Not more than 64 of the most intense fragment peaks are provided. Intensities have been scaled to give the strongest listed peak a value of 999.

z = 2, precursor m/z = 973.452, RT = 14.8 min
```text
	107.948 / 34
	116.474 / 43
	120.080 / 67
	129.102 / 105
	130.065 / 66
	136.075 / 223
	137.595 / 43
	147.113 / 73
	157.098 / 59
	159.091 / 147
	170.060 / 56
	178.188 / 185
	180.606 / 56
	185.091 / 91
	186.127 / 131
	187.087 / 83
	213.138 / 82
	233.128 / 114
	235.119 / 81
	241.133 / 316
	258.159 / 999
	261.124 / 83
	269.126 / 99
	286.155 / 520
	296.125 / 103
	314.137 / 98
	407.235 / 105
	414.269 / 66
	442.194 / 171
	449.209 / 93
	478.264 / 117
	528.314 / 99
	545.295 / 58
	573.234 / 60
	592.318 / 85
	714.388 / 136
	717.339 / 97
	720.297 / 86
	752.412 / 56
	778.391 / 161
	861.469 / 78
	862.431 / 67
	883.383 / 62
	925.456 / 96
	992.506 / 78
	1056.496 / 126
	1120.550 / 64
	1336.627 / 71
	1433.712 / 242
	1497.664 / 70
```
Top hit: WVYPSEQMFWNAM[+15.9949]LK (confident)
Modified residues: oxidation on M13; Molecular formula: C92H128N20O23S2; Theoretical neutral mass: 1944.8903 Da; Explained intensity: 67%; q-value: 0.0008; Neutral mass: 1944.889 Da; Order not shown by the fragments: W1-V2, P4-Q7, M13-L14
Annotation: a(2) = 258.16 | b(2) = 286.16 | immonium Y = 136.08 | int(PSEQ) = 442.19 | y(6) = 778.39 | immonium W = 159.09 | y(6)-CH4SO = 714.39 | y(8) = 1056.50 | y(4) = 478.26 | int(YP-CO) = 233.13 | y(1)-H2O = 129.10 | y(3) = 407.24 | int(PSE-H2O) = 296.13 | y(5)-CH4SO = 528.31 | int(PSE) = 314.14 | y(7) = 925.46 | int(PS) = 185.09 | int(PSEQMF) = 720.30 | y(5) = 592.32 | int(YP) = 261.12 | y(8)-CH4SO = 992.51 | y(1) = 147.11 | y(11)-CH4SO = 1336.63 | y(12) = 1497.66 | immonium F = 120.08 | y(4)-CH4SO = 414.27 | int(PSEQM) = 573.23 | int(PS-CO) = 157.10

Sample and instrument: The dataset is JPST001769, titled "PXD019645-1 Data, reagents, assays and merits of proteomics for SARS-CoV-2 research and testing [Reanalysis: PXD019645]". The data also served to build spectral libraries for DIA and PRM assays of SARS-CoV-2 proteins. Proteins were digested with trypsin. The mass spectrometer was Orbitrap Fusion Lumos.